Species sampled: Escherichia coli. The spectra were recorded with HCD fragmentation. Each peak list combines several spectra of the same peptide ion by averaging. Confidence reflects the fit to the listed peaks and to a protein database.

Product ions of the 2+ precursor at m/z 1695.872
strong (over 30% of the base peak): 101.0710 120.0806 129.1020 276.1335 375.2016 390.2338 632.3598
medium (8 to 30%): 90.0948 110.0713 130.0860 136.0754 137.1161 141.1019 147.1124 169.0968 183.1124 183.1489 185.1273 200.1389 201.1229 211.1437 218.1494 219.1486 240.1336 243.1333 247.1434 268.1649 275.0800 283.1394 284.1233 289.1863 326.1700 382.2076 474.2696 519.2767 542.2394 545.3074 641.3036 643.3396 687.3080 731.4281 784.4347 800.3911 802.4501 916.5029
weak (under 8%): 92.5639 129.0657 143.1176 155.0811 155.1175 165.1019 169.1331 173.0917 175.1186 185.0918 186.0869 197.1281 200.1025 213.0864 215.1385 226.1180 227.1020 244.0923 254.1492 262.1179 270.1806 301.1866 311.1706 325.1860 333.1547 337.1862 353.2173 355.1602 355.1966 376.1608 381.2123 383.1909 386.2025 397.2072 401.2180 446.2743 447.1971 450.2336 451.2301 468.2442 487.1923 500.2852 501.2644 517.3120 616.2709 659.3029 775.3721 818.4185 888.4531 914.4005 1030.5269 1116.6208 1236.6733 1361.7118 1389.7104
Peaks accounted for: immonium Q (101.07), immonium F (120.08), y1-H2O (129.10), y1-NH3 (130.09), y1 (147.11), y2-H2O (200.14), y2-NH3 (201.12), y2 (218.15), a2 (219.15), b2 (247.14), internal PAV (268.16), y3 (289.19), internal NFA (333.15), internal ALPA (353.22), b3 (375.20), internal NNF (376.16), internal PAVN (382.21), internal SINA (386.20), y4 (390.23), a4 (446.27), internal NNFA (447.20), b4 (474.27), y5-H2O (501.26), a5 (517.31), y5 (519.28), internal PAVNC(cam) (542.24), b5 (545.31), y6 (632.36), internal PAVNC(cam)V (641.30), y7 (731.43), b7-H2O (784.43), b7 (802.45), b9 (1030.53), y11 (1116.62), b12 (1361.71), y14 (1389.71)
First choice: VFQVAKENNFALPAVNC(cam)VGTDSINAVLETAAK
Certainty: 99%
PTMs: carbamidomethylation on C17; Calculated mass: 3389.7289 Da; Bond coverage: 16 of 31; Organism: Escherichia coli; Order not fixed by the main ion series: V1-F2, K6-E7, F10-L12, P13-V18, G19-D21, S22-A25